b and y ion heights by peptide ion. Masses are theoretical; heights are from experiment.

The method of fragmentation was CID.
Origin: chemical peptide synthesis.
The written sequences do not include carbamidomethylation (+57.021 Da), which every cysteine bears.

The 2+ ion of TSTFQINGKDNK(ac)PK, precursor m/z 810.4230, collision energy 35
BEGIN PEAKS
mz=244.166 RelativeIntensity=12 label=y2
mz=290.135 RelativeIntensity=2 label=b3
mz=414.271 RelativeIntensity=9 label=y3
mz=414.732 RelativeIntensity=4 label=y7++
mz=437.203 RelativeIntensity=3 label=b4
mz=489.256 RelativeIntensity=2 label=b9++
mz=528.314 RelativeIntensity=52 label=y4
mz=565.262 RelativeIntensity=14 label=b5
mz=592.325 RelativeIntensity=10 label=y10++
mz=603.791 RelativeIntensity=3 label=b11++
mz=643.341 RelativeIntensity=39 label=y5
mz=665.859 RelativeIntensity=30 label=y11++
mz=678.346 RelativeIntensity=11 label=b6
mz=688.844 RelativeIntensity=10 label=b12++
mz=716.383 RelativeIntensity=45 label=y12++
mz=737.370 RelativeIntensity=5 label=b13++
mz=759.899 RelativeIntensity=13 label=y13++
mz=771.436 RelativeIntensity=10 label=y6
mz=792.389 RelativeIntensity=91 label=b7
mz=828.457 RelativeIntensity=39 label=y7
mz=849.410 RelativeIntensity=4 label=b8
mz=942.500 RelativeIntensity=100 label=y8
mz=977.505 RelativeIntensity=8 label=b9
mz=1055.584 RelativeIntensity=62 label=y9
mz=1092.532 RelativeIntensity=49 label=b10
mz=1183.643 RelativeIntensity=17 label=y10
mz=1206.575 RelativeIntensity=6 label=b11
mz=1330.711 RelativeIntensity=5 label=y11
mz=1376.680 RelativeIntensity=43 label=b12
mz=1431.759 RelativeIntensity=1 label=y12
END PEAKS

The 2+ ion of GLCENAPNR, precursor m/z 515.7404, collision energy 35
BEGIN PEAKS
mz=171.113 RelativeIntensity=2 label=b2
mz=175.119 RelativeIntensity=3 label=y1
mz=286.151 RelativeIntensity=1 label=y5++
mz=289.162 RelativeIntensity=3 label=y2
mz=331.143 RelativeIntensity=14 label=b3
mz=386.215 RelativeIntensity=87 label=y3
mz=430.688 RelativeIntensity=100 label=y7++
mz=457.252 RelativeIntensity=22 label=y4
mz=460.186 RelativeIntensity=8 label=b4
mz=487.230 RelativeIntensity=2 label=y8++
mz=571.295 RelativeIntensity=19 label=y5
mz=574.229 RelativeIntensity=10 label=b5
mz=645.266 RelativeIntensity=32 label=b6
mz=700.337 RelativeIntensity=26 label=y6
mz=742.319 RelativeIntensity=1 label=b7
mz=856.362 RelativeIntensity=2 label=b8
mz=860.368 RelativeIntensity=15 label=y7
END PEAKS

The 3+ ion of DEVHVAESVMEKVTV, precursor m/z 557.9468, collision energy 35
BEGIN PEAKS
mz=219.134 RelativeIntensity=9 label=y2
mz=245.077 RelativeIntensity=2 label=b2
mz=344.145 RelativeIntensity=28 label=b3
mz=353.694 RelativeIntensity=26 label=y6++
mz=390.680 RelativeIntensity=1 label=b7++
mz=403.228 RelativeIntensity=5 label=y7++
mz=434.196 RelativeIntensity=8 label=b8++
mz=446.297 RelativeIntensity=9 label=y4
mz=481.204 RelativeIntensity=1 label=b4
mz=483.730 RelativeIntensity=29 label=b9++
mz=511.265 RelativeIntensity=2 label=y9++
mz=546.784 RelativeIntensity=14 label=y10++
mz=549.250 RelativeIntensity=15 label=b10++
mz=575.340 RelativeIntensity=32 label=y5
mz=580.273 RelativeIntensity=1 label=b5
mz=613.772 RelativeIntensity=7 label=b11++
mz=651.310 RelativeIntensity=1 label=b6
mz=677.819 RelativeIntensity=10 label=b12++
mz=706.380 RelativeIntensity=76 label=y6
mz=714.382 RelativeIntensity=8 label=y13++
mz=727.353 RelativeIntensity=71 label=b13++
mz=777.877 RelativeIntensity=100 label=b14++
mz=778.903 RelativeIntensity=39 label=y14++
mz=780.352 RelativeIntensity=8 label=b7
mz=805.449 RelativeIntensity=2 label=y7
mz=867.384 RelativeIntensity=11 label=b8
mz=966.453 RelativeIntensity=11 label=b9
END PEAKS

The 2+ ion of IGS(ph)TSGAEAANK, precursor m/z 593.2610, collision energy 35
BEGIN PEAKS
mz=171.113 RelativeIntensity=7 label=b2
mz=261.156 RelativeIntensity=28 label=y2
mz=302.158 RelativeIntensity=1 label=y6++
mz=332.193 RelativeIntensity=45 label=y3
mz=338.111 RelativeIntensity=20 label=b3
mz=374.185 RelativeIntensity=12 label=y8++
mz=403.230 RelativeIntensity=86 label=y4
mz=508.208 RelativeIntensity=6 label=y10++
mz=526.191 RelativeIntensity=81 label=b5
mz=532.273 RelativeIntensity=61 label=y5
mz=536.719 RelativeIntensity=17 label=y11++
mz=583.212 RelativeIntensity=24 label=b6
mz=603.310 RelativeIntensity=24 label=y6
mz=654.249 RelativeIntensity=2 label=b7
mz=660.331 RelativeIntensity=100 label=y7
mz=747.363 RelativeIntensity=97 label=y8
mz=783.292 RelativeIntensity=9 label=b8
mz=848.411 RelativeIntensity=43 label=y9
mz=854.329 RelativeIntensity=8 label=b9
mz=925.366 RelativeIntensity=11 label=b10
mz=1015.409 RelativeIntensity=19 label=y10
mz=1039.409 RelativeIntensity=20 label=b11
mz=1072.431 RelativeIntensity=32 label=y11
END PEAKS

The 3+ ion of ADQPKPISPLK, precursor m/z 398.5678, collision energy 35
BEGIN PEAKS
mz=130.602 RelativeIntensity=1 label=y2++
mz=147.113 RelativeIntensity=2 label=y1
mz=179.128 RelativeIntensity=2 label=y3++
mz=187.071 RelativeIntensity=20 label=b2
mz=222.644 RelativeIntensity=3 label=y4++
mz=260.197 RelativeIntensity=1 label=y2
mz=270.642 RelativeIntensity=8 label=b5++
mz=315.130 RelativeIntensity=11 label=b3
mz=319.169 RelativeIntensity=2 label=b6++
mz=327.713 RelativeIntensity=30 label=y6++
mz=357.250 RelativeIntensity=12 label=y3
mz=375.711 RelativeIntensity=4 label=b7++
mz=391.760 RelativeIntensity=1 label=y7++
mz=412.183 RelativeIntensity=2 label=b4
mz=419.227 RelativeIntensity=3 label=b8++
mz=440.287 RelativeIntensity=100 label=y8++
mz=444.282 RelativeIntensity=16 label=y4
mz=467.753 RelativeIntensity=1 label=b9++
mz=504.316 RelativeIntensity=38 label=y9++
mz=524.295 RelativeIntensity=1 label=b10++
mz=540.278 RelativeIntensity=3 label=b5
mz=557.366 RelativeIntensity=2 label=y5
mz=561.830 RelativeIntensity=23 label=y10++
mz=654.419 RelativeIntensity=23 label=y6
mz=750.414 RelativeIntensity=1 label=b7
END PEAKS

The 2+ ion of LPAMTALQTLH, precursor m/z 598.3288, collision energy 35
BEGIN PEAKS
mz=211.144 RelativeIntensity=5 label=b2
mz=269.161 RelativeIntensity=3 label=y2
mz=282.181 RelativeIntensity=7 label=b3
mz=370.208 RelativeIntensity=9 label=y3
mz=413.222 RelativeIntensity=7 label=b4
mz=498.267 RelativeIntensity=10 label=y4
mz=514.269 RelativeIntensity=5 label=b5
mz=541.787 RelativeIntensity=100 label=y10++
mz=585.307 RelativeIntensity=9 label=b6
mz=611.351 RelativeIntensity=18 label=y5
mz=682.388 RelativeIntensity=23 label=y6
mz=698.391 RelativeIntensity=5 label=b7
mz=783.436 RelativeIntensity=46 label=y7
mz=826.449 RelativeIntensity=6 label=b8
mz=914.476 RelativeIntensity=23 label=y8
mz=927.497 RelativeIntensity=6 label=b9
mz=985.514 RelativeIntensity=30 label=y9
mz=1040.581 RelativeIntensity=10 label=b10
mz=1082.566 RelativeIntensity=4 label=y10
END PEAKS

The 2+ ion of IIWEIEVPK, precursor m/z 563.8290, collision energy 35
BEGIN PEAKS
mz=227.175 RelativeIntensity=21 label=b2
mz=244.166 RelativeIntensity=11 label=y2
mz=343.234 RelativeIntensity=10 label=y3
mz=413.255 RelativeIntensity=5 label=b3
mz=450.745 RelativeIntensity=37 label=y7++
mz=472.277 RelativeIntensity=7 label=y4
mz=507.287 RelativeIntensity=6 label=y8++
mz=542.297 RelativeIntensity=13 label=b4
mz=585.361 RelativeIntensity=10 label=y5
mz=655.381 RelativeIntensity=5 label=b5
mz=714.403 RelativeIntensity=14 label=y6
mz=784.424 RelativeIntensity=9 label=b6
mz=883.492 RelativeIntensity=14 label=b7
mz=900.483 RelativeIntensity=100 label=y7
mz=1013.567 RelativeIntensity=2 label=y8
END PEAKS

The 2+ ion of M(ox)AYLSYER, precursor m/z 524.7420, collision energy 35
BEGIN PEAKS
mz=175.119 RelativeIntensity=3 label=y1
mz=219.080 RelativeIntensity=28 label=b2
mz=304.162 RelativeIntensity=6 label=y2
mz=382.143 RelativeIntensity=69 label=b3
mz=415.706 RelativeIntensity=3 label=y6++
mz=451.224 RelativeIntensity=2 label=y7++
mz=467.225 RelativeIntensity=29 label=y3
mz=495.227 RelativeIntensity=29 label=b4
mz=554.257 RelativeIntensity=86 label=y4
mz=582.259 RelativeIntensity=6 label=b5
mz=667.341 RelativeIntensity=100 label=y5
mz=745.323 RelativeIntensity=1 label=b6
mz=830.404 RelativeIntensity=85 label=y6
mz=874.365 RelativeIntensity=6 label=b7
mz=901.441 RelativeIntensity=10 label=y7
END PEAKS

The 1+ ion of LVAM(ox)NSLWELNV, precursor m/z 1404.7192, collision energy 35
BEGIN PEAKS
mz=545.275 RelativeIntensity=2 label=b5
mz=632.307 RelativeIntensity=6 label=b6
mz=660.335 RelativeIntensity=3 label=y5
mz=745.391 RelativeIntensity=12 label=b7
mz=773.419 RelativeIntensity=6 label=y6
mz=860.451 RelativeIntensity=3 label=y7
mz=931.471 RelativeIntensity=26 label=b8
mz=974.494 RelativeIntensity=4 label=y8
mz=1060.513 RelativeIntensity=63 label=b9
mz=1121.530 RelativeIntensity=7 label=y9
mz=1173.597 RelativeIntensity=100 label=b10
mz=1192.567 RelativeIntensity=24 label=y10
mz=1287.640 RelativeIntensity=75 label=b11
END PEAKS